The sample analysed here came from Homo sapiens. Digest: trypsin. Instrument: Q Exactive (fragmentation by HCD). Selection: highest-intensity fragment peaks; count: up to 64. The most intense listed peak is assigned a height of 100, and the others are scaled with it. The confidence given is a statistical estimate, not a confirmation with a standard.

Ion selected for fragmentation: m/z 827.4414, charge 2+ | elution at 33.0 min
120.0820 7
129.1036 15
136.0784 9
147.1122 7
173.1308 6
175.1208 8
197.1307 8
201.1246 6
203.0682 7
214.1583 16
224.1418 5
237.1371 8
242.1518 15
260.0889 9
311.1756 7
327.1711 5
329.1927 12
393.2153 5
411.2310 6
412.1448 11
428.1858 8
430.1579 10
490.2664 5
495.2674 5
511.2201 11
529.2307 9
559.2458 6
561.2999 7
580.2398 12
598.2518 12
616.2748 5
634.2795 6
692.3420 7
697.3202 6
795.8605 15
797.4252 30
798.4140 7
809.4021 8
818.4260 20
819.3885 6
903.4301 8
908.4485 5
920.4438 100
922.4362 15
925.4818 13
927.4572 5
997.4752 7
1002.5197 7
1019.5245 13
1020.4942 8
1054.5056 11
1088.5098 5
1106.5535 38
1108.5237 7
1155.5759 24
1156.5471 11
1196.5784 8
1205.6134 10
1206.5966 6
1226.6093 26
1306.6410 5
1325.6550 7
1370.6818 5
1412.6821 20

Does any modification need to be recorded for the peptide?
Modifications to report: none.

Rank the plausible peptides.
QLSVATEQPELEGPR
Certainty: 0.99

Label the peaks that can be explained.
175.1208 y1, 214.1583 a2, 224.1418 b2-H2O, 242.1518 b2, 311.1756 b3-H2O, 329.1927 y3, 411.2310 b4-NH3, 797.4252 y7, 818.4260 precursor-H2O 2+, 908.4485 y8-NH3, 925.4818 y8, 1054.5056 y9, 1155.5759 y10, 1226.6093 y11, 1325.6550 b12, 1412.6821 y13

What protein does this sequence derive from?
Nucleolar RNA helicase 2 (DDX21, Q9NR30), residues 704 to 718.

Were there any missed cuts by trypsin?
Count: 0.

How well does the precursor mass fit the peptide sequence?
Expected m/z 827.4258; deviation +18.9 ppm.

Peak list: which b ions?
b2 and b12.